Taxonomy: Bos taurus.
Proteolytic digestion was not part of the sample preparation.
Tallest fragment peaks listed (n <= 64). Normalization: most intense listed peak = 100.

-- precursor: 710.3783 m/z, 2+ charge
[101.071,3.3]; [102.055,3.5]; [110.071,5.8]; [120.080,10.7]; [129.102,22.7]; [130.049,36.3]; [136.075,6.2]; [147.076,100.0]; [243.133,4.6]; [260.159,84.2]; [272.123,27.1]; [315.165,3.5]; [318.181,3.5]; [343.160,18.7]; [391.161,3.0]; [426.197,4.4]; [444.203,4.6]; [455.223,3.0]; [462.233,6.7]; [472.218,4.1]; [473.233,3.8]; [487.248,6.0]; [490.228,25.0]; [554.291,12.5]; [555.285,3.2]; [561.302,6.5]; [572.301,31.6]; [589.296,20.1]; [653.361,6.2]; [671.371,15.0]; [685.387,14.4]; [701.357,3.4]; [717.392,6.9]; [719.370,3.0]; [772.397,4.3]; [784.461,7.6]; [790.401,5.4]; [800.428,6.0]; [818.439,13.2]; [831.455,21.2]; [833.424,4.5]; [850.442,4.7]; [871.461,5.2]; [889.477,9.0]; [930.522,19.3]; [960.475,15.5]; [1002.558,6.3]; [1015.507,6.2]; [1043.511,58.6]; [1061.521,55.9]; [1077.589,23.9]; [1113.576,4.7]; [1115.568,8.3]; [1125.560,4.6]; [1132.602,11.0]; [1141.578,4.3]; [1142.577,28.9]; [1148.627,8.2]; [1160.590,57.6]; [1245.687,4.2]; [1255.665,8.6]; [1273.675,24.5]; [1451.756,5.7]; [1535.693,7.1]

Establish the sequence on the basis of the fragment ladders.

The precursor sits at m/z 710.3783 with charge 2+, so the neutral mass is 1418.742 Da.

y ions read from the C-terminal end; the starting point is water plus a proton (19.018):
y1 147.076: +128.058 = Q
y2 260.159: +113.083 = L/I
y(n) 831.455: +571.296 = a stretch of undetermined residues
y(n) 930.522: +99.067 = V
y(n) 1077.589: +147.067 = F
y(n) 1148.627: +71.038 = A
From the final y ion to the full peptide (MH+): 271.12 = a gap that could be D + R

Starting from a proton (1.007), the b series reads from the N-terminus:
b(n) 272.123: +271.116 = a gap that could be D + R
b(n) 343.160: +71.037 = A
b(n) 490.228: +147.068 = F
b(n) 589.296: +99.068 = V
b(n) 717.392: +128.096 = K
b(n) 960.475: +243.083 = a gap that could be D + Q, or E + N, or G + W
b(n) 1061.521: +101.046 = T
b(n) 1160.590: +99.069 = V
b(n) 1273.675: +113.085 = L/I
Final b -> MH+ less water: 128.06 = Q

Combined: [271.116]AFVK[243.083]TVLQ. These steps give only the mass of each gap. I and L are not distinguished.

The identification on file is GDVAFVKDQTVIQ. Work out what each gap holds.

- GDV: calculated 271.117, observed 271.116
- DQ: calculated 243.086, observed 243.083
The whole peptide comes to 1418.741 Da, against 1418.742 measured.

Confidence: firm, 99%
Fragment ions:
101.071: imm Q
120.080: imm F
130.049: y1-NH3
147.076: y1
243.133: y2-NH3
260.159: y2
272.123: b3
315.165: a4
318.181: internal VAF
343.160: b4
462.233: a5
472.218: b5-H2O
473.233: internal KDQT
490.228: b5
561.302: a6
589.296: b6
717.392: b7
831.455: y7
930.522: y8
960.475: b9
1043.511: b10-H2O
1061.521: b10
1077.589: y9
1132.602: a11
1142.577: b11-H2O
1148.627: y10
1160.590: b11
1245.687: a12
1255.665: b12-H2O
1273.675: b12